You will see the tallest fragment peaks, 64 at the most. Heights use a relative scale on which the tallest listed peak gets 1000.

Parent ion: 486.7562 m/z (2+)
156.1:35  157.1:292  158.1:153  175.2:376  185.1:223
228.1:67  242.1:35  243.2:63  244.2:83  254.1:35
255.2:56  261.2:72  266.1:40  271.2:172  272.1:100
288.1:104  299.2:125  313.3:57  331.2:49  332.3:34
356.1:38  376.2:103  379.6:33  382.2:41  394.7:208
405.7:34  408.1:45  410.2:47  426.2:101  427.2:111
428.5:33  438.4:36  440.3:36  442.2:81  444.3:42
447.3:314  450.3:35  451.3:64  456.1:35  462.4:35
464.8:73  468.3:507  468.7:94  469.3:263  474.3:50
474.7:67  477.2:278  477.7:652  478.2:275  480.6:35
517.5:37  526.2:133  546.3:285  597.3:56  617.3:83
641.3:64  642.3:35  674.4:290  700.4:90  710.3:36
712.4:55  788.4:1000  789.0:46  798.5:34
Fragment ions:
ion	m/z
y9+	788.4
precursor-H2O++	477.7
y5+	447.3
a2+	157.1
y8+	674.4
y6+	546.3
b2+	185.1
y9++	394.7
a3+	271.2
b6+	526.2
b3+	299.2
b5+	427.2
y4+	376.2
y7+	617.3
y3-NH3+	244.2
y3+	261.2
y10++	451.3
y3-H2O+	243.2
b7+	597.3
b8+	712.4
b5-NH3+	410.2
b4+	356.1
Best candidate: AINGAVADGGK, 99%
Elemental formula: C40H69N13O15; Theoretical neutral mass: 971.5036 Da; Error: -5.9 ppm; Matched intensity: 55%; Protein match: aldehyde dehydrogenase (NAD(+)) (AB1Y20_020851, A0AB34JZD5); Protein positions: 349-359; Protein's organism: Prymnesium parvum; Order not shown by the fragments: G9-K11

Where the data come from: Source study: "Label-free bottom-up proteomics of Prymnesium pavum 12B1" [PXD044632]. Species of origin: Prymnesium parvum. Conditions of this sample: strain: 12B1; material: lyophilized cell pellet; extract: tryptic peptides (urea/SDS lysate). Protease for the digest: trypsin. Instrument: Orbitrap Fusion; fragmentation: CID. Fragment masses are of low resolution, good to about 0.5 m/z.